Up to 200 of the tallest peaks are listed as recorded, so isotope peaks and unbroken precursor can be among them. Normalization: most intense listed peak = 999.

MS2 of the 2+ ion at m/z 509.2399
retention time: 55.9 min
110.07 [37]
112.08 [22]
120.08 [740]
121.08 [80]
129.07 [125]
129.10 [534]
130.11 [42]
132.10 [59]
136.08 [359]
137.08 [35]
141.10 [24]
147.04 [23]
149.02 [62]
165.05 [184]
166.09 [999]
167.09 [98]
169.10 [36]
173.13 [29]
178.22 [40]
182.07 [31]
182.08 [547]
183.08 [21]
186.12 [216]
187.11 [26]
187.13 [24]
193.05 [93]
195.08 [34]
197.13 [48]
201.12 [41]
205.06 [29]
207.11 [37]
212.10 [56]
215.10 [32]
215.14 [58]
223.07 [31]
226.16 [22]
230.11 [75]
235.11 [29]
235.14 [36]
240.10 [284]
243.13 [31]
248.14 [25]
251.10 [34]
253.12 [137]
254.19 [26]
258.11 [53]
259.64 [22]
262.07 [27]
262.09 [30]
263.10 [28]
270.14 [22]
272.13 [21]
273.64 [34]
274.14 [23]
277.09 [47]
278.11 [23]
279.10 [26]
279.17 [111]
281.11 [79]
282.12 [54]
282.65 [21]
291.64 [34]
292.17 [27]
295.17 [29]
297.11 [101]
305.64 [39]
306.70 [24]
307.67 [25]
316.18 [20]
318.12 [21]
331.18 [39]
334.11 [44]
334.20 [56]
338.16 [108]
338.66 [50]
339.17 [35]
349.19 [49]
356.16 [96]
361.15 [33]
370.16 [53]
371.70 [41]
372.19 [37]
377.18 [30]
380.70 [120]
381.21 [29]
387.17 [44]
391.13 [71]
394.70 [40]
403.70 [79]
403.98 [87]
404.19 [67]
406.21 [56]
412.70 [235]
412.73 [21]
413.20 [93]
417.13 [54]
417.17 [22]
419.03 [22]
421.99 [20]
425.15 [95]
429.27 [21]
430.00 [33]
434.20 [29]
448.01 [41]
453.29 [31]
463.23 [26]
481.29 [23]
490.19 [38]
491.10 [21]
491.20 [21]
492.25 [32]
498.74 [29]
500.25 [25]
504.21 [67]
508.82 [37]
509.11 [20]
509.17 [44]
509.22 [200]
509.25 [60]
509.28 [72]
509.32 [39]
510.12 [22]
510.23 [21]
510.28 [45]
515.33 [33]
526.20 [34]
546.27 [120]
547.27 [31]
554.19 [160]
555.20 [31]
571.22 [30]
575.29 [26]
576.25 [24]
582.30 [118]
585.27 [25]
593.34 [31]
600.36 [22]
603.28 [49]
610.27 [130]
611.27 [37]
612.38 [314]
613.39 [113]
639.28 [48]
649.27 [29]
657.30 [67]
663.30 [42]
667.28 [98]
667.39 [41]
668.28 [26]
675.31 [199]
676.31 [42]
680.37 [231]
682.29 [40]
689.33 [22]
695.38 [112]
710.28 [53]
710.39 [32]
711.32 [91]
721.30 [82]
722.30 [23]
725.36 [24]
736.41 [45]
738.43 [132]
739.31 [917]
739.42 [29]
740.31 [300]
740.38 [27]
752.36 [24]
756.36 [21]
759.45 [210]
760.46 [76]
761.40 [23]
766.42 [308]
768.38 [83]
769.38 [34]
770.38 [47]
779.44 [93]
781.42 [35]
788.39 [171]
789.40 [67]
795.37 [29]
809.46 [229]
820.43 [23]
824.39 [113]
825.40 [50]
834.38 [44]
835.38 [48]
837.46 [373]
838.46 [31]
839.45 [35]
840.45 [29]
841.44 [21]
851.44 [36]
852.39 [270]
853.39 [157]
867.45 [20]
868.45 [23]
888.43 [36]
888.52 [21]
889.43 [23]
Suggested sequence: GKYGGM[Oxidation]ELF
Confidence in the match: firm
Alternative assignments: nothing close
Mods: oxidation on M6; Theoretical neutral mass: 1016.4637 Da; Intensity explained: 38%; Bond coverage: 7 of 8; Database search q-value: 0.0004; Protein: Nuclear receptor ROR-gamma (RORC, P51449); Position in protein: 380-388; Organism: Homo sapiens; Order not fixed by the main ion series: G1-K2
Assignments: [(120.08, "F immonium"), (121.08, "F immonium isotope"), (136.08, "Y immonium"), (137.08, "Y immonium isotope"), (166.09, "y1"), (167.09, "y1 isotope"), (169.10, "b2-17"), (186.12, "b2"), (187.13, "b2 isotope"), (262.09, "int. GGM[Oxidation]"), (278.11, "int. YGG"), (279.17, "y2"), (305.64, "b6(2+)"), (331.18, "b3-18"), (334.11, "int. GM[Oxidation]E"), (349.19, "b3"), (361.15, "b7-18(2+)"), (370.16, "b7(2+)"), (391.13, "int. GGM[Oxidation]E"), (406.21, "b4"), (425.15, "int. YGGM[Oxidation]"), (463.23, "b5"), (546.27, "b6-64"), (547.27, "b6-64 isotope"), (610.27, "b6"), (611.27, "b6 isotope"), (675.31, "b7-64"), (676.31, "b7-64 isotope"), (711.32, "a7"), (721.30, "b7-18"), (722.30, "b7-18 isotope"), (739.31, "b7"), (740.31, "b7 isotope"), (788.39, "b8-64"), (789.40, "b8-64 isotope"), (824.39, "a8"), (825.40, "a8 isotope"), (834.38, "b8-18"), (852.39, "b8"), (853.39, "b8 isotope")]

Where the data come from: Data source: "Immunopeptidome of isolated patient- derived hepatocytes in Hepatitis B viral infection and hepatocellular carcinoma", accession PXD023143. Taxonomy: Homo sapiens. Sample details: extract: HLA-I bound peptides (immunoprecipitation). The spectra come from peptides that were not subjected to protease digestion. Instrument: Orbitrap Fusion Lumos, HCD.